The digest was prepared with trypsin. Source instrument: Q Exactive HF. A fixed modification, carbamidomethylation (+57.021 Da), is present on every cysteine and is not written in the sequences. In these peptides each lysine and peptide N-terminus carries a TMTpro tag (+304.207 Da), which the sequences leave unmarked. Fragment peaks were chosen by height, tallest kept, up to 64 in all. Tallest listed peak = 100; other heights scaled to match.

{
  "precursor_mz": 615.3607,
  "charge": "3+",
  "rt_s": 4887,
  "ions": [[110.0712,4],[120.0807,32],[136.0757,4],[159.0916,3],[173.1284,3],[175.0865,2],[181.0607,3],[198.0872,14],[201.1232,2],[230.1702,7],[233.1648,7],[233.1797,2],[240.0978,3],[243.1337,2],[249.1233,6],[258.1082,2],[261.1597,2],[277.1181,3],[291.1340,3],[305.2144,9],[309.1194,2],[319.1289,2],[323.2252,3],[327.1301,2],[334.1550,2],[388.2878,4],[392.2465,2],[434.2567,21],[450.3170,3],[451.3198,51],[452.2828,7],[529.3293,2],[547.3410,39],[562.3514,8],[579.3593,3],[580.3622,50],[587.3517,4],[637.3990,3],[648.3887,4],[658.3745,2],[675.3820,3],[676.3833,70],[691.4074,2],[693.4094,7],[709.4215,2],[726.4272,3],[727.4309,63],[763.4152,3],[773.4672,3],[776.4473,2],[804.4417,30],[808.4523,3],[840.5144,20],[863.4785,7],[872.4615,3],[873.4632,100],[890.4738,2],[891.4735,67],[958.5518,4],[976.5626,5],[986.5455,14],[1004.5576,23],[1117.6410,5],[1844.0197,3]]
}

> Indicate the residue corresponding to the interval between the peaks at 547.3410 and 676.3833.
The peaks are 129.0423 apart, matching glutamate (E) with residue mass 129.0426.

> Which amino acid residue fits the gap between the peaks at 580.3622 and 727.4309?
The gap equals 147.0687 and corresponds to phenylalanine (F), which has a residue mass of 147.0684.

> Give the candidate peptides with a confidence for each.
{"ELEQSLLFEK": "confident"}

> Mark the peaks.
451.3198 is y1; 580.3622 is y2; 727.4309 is y3; 840.5144 is y4; 434.2567 is b1; 547.3410 is b2; 676.3833 is b3; 804.4417 is b4; 891.4735 is b5; 1004.5576 is b6; 1117.6410 is b7; 562.3514 is y2-H2O; 709.4215 is y3-H2O; 529.3293 is b2-H2O; 658.3745 is b3-H2O; 873.4632 is b5-H2O; 986.5455 is b6-H2O; 648.3887 is a3; 776.4473 is a4; 863.4785 is a5; 976.5626 is a6; 173.1284 is internal SL-CO; 201.1232 is internal SL; 233.1648 is internal LF-CO; 240.0978 is internal EQ-H2O; 243.1337 is internal LE; 249.1233 is internal FE-CO; 258.1082 is internal EQ; 261.1597 is internal LF; 277.1181 is internal FE; 120.0807 is imm. F; 305.2144 is cleaved tag

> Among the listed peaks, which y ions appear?
y1, y2, y3 and y4.

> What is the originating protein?
CAP-Gly domain-containing linker protein 1 (Clip1, Q9JK25), residues 467 to 476.